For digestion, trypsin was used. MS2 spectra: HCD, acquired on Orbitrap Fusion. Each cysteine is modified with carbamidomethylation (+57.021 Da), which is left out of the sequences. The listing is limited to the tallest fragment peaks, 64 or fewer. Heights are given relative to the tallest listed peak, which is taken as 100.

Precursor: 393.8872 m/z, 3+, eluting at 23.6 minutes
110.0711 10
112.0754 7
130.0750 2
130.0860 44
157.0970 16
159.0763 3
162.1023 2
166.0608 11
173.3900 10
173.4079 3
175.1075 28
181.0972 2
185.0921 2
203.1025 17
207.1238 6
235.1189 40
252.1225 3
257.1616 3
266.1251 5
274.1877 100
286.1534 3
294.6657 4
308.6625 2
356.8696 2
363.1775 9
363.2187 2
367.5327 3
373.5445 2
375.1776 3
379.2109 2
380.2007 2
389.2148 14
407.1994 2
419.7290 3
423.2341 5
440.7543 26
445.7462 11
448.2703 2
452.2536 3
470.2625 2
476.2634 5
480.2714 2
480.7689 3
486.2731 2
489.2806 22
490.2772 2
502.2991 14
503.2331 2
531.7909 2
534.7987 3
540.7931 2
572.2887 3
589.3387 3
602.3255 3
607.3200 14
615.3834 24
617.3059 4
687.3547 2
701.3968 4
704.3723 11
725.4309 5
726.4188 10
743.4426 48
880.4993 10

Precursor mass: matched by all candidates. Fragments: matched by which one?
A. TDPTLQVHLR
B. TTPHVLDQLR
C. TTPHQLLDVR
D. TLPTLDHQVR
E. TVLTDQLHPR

The peptide is TTPHQLLDVR (C).

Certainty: 99%
Peak labels: y2 = 274.1877, y3 = 389.2148, y4 = 502.2991, y5 = 615.3834, y6 = 743.4426, y7 = 880.4993, y7^2+ = 440.7543, y8^2+ = 489.2806, b2 = 203.1025, y2-NH3 = 257.1616, y6-H2O = 725.4309, y6-NH3 = 726.4188, y6-H2O^2+ = 363.2187, y8-H2O^2+ = 480.2714, y8-NH3^2+ = 480.7689, b2-H2O = 185.0921, a2 = 175.1075, internal PH-CO = 207.1238, internal PH = 235.1189, internal HQ = 266.1251, internal PHQ = 363.1775, internal HQL = 379.2109, internal QLLD = 470.2625, internal PHQL = 476.2634, internal PHQLLD = 704.3723, imm H = 110.0711